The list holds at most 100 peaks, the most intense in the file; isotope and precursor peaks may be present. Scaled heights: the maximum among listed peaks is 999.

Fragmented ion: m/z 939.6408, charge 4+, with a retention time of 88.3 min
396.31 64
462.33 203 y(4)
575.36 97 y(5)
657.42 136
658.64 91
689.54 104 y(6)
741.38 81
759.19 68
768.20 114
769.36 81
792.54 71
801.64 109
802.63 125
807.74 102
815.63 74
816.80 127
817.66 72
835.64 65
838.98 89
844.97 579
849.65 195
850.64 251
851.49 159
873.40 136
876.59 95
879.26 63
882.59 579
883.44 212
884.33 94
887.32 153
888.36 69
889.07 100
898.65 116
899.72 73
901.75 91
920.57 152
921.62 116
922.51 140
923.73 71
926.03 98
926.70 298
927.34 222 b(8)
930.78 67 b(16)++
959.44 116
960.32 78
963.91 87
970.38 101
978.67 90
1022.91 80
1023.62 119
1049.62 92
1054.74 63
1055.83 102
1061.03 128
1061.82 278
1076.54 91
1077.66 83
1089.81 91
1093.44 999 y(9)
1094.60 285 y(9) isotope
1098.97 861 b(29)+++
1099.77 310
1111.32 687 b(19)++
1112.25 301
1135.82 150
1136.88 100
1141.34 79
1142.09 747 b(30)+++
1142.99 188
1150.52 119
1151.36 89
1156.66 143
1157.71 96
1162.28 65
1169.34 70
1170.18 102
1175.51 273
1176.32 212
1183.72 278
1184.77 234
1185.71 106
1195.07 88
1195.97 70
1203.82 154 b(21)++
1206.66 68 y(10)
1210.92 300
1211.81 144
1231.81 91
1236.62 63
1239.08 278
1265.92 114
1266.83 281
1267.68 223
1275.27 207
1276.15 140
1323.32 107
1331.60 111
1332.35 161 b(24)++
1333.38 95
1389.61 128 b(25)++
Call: C[Carbamidomethyl]QPGFHSLTEAGC[Carbamidomethyl]R[Deamidated]PC[Carbamidomethyl]SC[Carbamidomethyl]DPSGSIDEC[Carbamidomethyl]NIETGR, 35%; else C[Carbamidomethyl]QPGFHSLTEAGC[Carbamidomethyl]RPC[Carbamidomethyl]SC[Carbamidomethyl]DPSGSIDEC[Carbamidomethyl]NIETGR as its M+1 isotope, 30%; else C[Carbamidomethyl]Q[Deamidated]PGFHSLTEAGC[Carbamidomethyl]RPC[Carbamidomethyl]SC[Carbamidomethyl]DPSGSIDEC[Carbamidomethyl]NIETGR, 20%; else something else, 15%
Protein: Laminin subunit gamma-1 (LAMC1, P11047)

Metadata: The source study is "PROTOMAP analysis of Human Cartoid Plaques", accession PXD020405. The sample was sourced from Homo sapiens. Sample details: material: carotid atherosclerotic plaque tissue; clinical group: carotid atherosclerosis; method: SDS-PAGE in-gel tryptic digest, label-free LC-MS/MS; fraction: gel band 4. Protease for the digest: trypsin. For these spectra the fragmentation method was CID. The fragment scans are low resolution (about ±0.5 m/z).